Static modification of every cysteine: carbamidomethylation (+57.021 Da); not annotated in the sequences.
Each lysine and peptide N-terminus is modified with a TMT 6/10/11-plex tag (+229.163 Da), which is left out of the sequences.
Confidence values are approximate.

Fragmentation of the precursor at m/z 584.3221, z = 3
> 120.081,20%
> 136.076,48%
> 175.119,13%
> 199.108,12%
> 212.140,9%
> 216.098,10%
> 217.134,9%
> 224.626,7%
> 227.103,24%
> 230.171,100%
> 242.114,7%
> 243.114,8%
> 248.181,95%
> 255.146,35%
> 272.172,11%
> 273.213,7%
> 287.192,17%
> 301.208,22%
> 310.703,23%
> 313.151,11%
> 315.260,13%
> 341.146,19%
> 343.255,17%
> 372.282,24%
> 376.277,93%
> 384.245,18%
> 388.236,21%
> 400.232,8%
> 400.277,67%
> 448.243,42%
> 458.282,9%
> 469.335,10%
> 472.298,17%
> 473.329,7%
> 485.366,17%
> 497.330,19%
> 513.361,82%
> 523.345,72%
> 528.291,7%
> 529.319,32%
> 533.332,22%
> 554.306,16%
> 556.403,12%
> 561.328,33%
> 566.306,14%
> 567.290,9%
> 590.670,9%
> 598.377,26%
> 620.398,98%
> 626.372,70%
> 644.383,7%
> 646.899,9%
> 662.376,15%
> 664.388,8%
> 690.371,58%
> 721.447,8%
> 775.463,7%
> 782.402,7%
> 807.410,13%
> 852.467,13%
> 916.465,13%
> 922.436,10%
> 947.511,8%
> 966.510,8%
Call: AM(ox)LEPENTPFK (prob. 0.99)
Modified residues: oxidation on M2 | Elemental formula: C73[13C]8H129N15[15N]2O23S | Theoretical neutral mass: 1749.9377 Da | Mass error: +3.9 ppm | Explained intensity: 50% | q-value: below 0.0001 | Protein: DmX-like protein 2 (Dmxl2, Q8BPN8) | Neutral mass: 1749.944 Da | Residues the ladder does not order: P5-E6
Assigned peaks:
120.08	imm F
230.17	cleaved tag
273.21	a1
301.21	b1
310.70	y3²⁺
313.15	int(NTP)
341.15	int(PEN)
376.28	y1
384.25	b2-CH4SO
448.24	b2
497.33	b3-CH4SO
523.35	y2
533.33	a3
561.33	b3
620.40	y3
626.37	b4-CH4SO
662.38	a4
690.37	b4
721.45	y4
852.47	b6-CH4SO
916.47	b6
947.51	y6-NH3
966.51	b7-CH4SO

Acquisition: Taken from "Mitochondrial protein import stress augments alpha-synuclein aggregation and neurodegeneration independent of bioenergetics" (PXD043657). Sample from Mus musculus. Recorded for this sample: material: spinal cord, Triton X-100 insoluble fraction; extract: 0.5% Triton X-100 insoluble fraction. Proteins were cut into peptides with trypsin. For these measurements the instrument was Orbitrap Fusion Lumos.